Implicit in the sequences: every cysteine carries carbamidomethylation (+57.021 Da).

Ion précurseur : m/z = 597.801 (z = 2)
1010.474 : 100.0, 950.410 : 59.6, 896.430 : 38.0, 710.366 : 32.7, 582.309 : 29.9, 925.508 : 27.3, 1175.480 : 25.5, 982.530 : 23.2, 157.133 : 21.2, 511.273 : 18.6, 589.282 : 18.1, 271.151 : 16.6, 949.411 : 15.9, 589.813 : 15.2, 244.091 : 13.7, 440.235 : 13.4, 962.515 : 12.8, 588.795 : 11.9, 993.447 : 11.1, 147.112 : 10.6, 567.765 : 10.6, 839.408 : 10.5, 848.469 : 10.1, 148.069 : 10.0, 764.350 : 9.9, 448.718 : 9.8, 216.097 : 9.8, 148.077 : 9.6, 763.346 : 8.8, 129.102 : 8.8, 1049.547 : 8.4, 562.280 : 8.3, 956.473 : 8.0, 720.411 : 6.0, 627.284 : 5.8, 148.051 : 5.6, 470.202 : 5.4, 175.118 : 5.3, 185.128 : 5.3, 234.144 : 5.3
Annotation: 175.118 y1 | 440.235 y4 | 511.273 y5 | 582.309 y6 | 710.366 y7 | 839.408 y8 | 896.430 y9 | 448.718 y9 2+ | 1010.474 y10 | 562.280 y11 2+ | 185.128 b2 | 993.447 y10-NH3 | 157.133 a2 | 588.795 p-H2O 2+ | 589.282 p-NH3 2+
Peptide call: ALNGEQAAGHAR
Confidence in the match: 99%
Elemental formula: C48H79N19O17
Theoretical neutral mass: 1193.5901 Da
Matched intensity: 49%
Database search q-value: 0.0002
Source protein: Signal-induced proliferation-associated protein 1 (Sipa1, P46062)
Protein's organism: Mus musculus
Measured neutral mass: 1193.587 Da

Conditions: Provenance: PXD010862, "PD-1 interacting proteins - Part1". The sample material stems from Mus musculus. Recorded for this sample: material: CD4+ effector T cells; extract: Strep-Tactin affinity purification of PD-1 complexes. Protein cleavage by trypsin. Instrument used: Orbitrap Fusion Lumos. Peaks come from MaxQuant's processed lists, in which most multiply charged fragments are given as 1+.